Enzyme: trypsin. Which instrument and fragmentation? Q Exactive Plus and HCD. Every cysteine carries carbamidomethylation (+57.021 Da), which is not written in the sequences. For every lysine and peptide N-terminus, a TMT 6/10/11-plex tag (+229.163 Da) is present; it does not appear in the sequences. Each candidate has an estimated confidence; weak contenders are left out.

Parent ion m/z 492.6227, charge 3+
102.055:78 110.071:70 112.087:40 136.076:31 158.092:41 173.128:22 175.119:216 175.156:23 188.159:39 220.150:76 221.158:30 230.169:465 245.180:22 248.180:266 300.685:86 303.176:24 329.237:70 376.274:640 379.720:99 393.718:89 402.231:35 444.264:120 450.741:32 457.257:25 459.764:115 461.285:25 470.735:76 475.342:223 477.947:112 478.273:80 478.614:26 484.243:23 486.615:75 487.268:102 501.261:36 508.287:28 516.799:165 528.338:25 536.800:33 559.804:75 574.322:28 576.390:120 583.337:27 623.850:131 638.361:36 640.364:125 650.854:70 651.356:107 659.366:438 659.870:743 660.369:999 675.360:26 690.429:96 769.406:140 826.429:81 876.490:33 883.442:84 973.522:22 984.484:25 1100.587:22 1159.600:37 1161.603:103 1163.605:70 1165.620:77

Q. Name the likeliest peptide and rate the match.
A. {"VDRGENTVK": "99%"}

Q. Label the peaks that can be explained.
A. 102.055 = Imm-E, 112.087 = Imm-R-NH3, 230.169 = cleaved tag, 300.685 = b3++, 329.237 = b1, 376.274 = y1, 393.718 = b5++, 444.264 = b2, 450.741 = b6++, 475.342 = y2, 486.615 = prec-H2O+++, 501.261 = b7++, 508.287 = y7-NH3++, 516.799 = y7++, 574.322 = y8++, 576.390 = y3, 583.337 = b3-NH3, 640.364 = b4-NH3, 690.429 = y4, 769.406 = b5-NH3, 876.490 = y6, 883.442 = b6-NH3, 984.484 = b7-NH3, 1100.587 = b8

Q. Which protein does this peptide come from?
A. Acyl-CoA dehydrogenase (dcaA, A0A3T1CFD4), residues 315 to 323; the same sequence is also encoded elsewhere (other genes: 1).

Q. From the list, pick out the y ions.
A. y1, y2, y3, y4, y6, y7 and y8.